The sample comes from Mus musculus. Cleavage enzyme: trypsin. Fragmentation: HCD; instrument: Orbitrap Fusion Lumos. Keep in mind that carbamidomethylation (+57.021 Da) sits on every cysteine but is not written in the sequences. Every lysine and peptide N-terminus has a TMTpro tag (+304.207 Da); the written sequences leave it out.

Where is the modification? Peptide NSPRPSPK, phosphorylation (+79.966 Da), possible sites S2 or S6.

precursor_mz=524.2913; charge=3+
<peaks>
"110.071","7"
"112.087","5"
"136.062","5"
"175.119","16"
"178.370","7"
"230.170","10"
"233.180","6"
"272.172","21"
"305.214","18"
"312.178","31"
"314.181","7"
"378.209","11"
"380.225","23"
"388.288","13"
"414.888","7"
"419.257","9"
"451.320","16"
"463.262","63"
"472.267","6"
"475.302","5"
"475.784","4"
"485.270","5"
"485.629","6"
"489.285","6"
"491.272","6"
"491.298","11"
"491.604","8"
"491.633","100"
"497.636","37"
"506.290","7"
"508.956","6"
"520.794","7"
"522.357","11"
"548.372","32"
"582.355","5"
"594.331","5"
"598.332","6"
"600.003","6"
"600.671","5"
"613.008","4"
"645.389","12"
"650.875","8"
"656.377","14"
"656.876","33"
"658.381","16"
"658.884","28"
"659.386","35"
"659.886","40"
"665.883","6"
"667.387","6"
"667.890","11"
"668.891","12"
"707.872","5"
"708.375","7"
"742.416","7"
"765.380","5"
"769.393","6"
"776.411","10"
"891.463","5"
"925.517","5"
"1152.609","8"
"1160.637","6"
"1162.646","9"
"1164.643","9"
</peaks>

Assigned site S6: NSPRPS[Phospho]PK. There is a fit between b4++ at 380.225 and b2 at 506.290 and S6, and none between b4++ at 380.225 and b2 at 506.290 and S2.

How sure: 0.99
Peak assignments: 112.09 [imm R-NH3], 305.21 [intact tag], 380.23 [b4++], 419.26 [b1], 451.32 [y1], 463.26 [b6-H3PO4++], 491.63 [precursor-H3PO4+++], 506.29 [b2], 548.37 [y2], 742.42 [b4-NH3], 925.52 [b6-H3PO4], 1152.61 [y7]